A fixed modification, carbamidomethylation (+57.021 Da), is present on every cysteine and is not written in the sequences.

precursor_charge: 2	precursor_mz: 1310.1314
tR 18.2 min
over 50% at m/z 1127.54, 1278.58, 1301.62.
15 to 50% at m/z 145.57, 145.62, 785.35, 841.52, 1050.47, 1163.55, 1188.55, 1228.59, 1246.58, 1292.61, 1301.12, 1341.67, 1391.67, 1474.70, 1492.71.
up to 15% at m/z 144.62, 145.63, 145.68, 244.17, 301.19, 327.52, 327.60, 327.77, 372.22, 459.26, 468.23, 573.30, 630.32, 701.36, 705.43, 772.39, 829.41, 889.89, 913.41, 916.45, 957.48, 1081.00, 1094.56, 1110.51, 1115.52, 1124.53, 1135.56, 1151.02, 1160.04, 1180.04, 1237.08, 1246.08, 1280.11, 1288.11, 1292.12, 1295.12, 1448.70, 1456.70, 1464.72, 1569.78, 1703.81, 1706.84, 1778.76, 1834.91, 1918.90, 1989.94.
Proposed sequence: SRSHTSEGAHLDITPNSGAAGNSAGPK (very strong, 99%)
PTMs: none; Chemical formula: C106H171N37O41; Calculated mass: 2618.2433 Da; Precursor mass error: +1.9 ppm; Explained intensity: 75%; From protein: Protein NDRG1 (NDRG1, Q92597); Taxon: Homo sapiens; Measured neutral mass: 2618.248 Da; Residues whose order the peaks leave open: S1-H4, T5-E7, G8-A9, P15-N16
Annotation: 244.17 y2, 301.19 y3, 372.22 y4, 459.26 y5, 468.23 b4, 573.30 y6, 630.32 y7, 701.36 y8, 772.39 y9, 785.35 b7, 829.41 y10, 913.41 b9, 916.45 y11, 1050.47 b10, 1081.00 b22^2, 1110.51 y13-NH3, 1115.52 b23-H2O^2, 1124.53 b23^2, 1127.54 y13, 1135.56 a11, 1151.02 b24-H2O^2, 1160.04 b24^2, 1163.55 b11, 1180.04 b25-NH3^2, 1188.55 b25^2, 1228.59 y14, 1237.08 b26^2, 1278.58 b12, 1301.12 precursor-H2O^2, 1301.62 precursor-NH3^2, 1341.67 y15, 1391.67 b13, 1456.70 y16, 1464.72 a14, 1474.70 b14-H2O, 1492.71 b14, 1569.78 y17, 1703.81 b16, 1706.84 y18, 1834.91 y20, 1918.90 b19, 1989.94 b20

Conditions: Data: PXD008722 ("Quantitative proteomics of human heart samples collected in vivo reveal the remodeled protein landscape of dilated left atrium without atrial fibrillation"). Organism of origin: Homo sapiens. Conditions of this sample: material: right atrium biopsy; clinical group: mitral valve regurgitation; fraction: 1. Cleavage enzyme: trypsin. Instrument = Q Exactive; fragmentation = HCD.